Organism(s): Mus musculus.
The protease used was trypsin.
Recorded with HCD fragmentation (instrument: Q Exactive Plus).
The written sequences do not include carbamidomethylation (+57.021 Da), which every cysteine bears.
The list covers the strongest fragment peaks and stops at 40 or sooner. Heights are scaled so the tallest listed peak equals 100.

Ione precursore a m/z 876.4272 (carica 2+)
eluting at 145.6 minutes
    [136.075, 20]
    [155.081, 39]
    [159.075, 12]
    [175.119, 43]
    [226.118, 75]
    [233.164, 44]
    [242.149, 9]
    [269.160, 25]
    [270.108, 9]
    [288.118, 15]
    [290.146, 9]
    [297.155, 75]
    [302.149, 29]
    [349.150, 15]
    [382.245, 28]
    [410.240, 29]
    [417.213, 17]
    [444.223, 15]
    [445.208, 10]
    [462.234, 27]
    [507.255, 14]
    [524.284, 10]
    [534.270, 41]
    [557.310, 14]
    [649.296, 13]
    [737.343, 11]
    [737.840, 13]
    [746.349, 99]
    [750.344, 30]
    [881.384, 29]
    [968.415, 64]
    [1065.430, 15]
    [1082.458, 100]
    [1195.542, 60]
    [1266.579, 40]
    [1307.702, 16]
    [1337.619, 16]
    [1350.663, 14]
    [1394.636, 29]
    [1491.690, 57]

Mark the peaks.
[(175.119, "y1 +R"), (290.146, "y2 +D"), (534.270, "y4 +ML"), (649.296, "y5 +D"), (750.344, "y6 +T"), (881.384, "y7 +M"), (968.415, "y8 +S"), (1082.458, "y9 +N"), (1195.542, "y10 +L"), (1266.579, "y11 +A"), (1337.619, "y12 +A"), (1394.636, "y13 +G"), (1491.690, "y14 +P"), (746.349, "y14²⁺"), (557.310, "b6"), (1065.430, "y9-NH3"), (737.343, "y14-H2O²⁺"), (737.840, "y14-NH3²⁺"), (233.164, "a2"), (155.081, "int(PG)"), (226.118, "int(PGA)"), (297.155, "int(PGAA)"), (410.240, "int(PGAAL)"), (524.284, "int(PGAALN)")]

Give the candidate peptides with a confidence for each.
FIPGAALNSMTDMLDR
Probability: 99%